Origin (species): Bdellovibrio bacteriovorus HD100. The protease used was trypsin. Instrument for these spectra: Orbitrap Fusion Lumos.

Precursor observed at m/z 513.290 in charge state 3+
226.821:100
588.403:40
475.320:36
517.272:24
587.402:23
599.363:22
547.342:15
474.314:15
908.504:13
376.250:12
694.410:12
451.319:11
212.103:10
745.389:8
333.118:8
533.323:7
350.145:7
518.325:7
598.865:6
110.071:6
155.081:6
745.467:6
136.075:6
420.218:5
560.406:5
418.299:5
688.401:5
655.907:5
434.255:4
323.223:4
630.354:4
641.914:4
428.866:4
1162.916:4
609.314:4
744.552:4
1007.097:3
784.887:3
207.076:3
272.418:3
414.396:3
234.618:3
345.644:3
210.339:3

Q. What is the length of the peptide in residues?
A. 11 amino acid residues.

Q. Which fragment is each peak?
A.
420.218: y4
517.272: y5 +P
630.354: y6 +L
745.389: y7 +D
418.299: b1 +(tmtpro)-L
547.342: b2 +E
694.410: b3 +F
908.504: b5 +VD

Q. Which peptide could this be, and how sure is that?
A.
1) (tmtpro)-LEFVDLPASSR | 0.99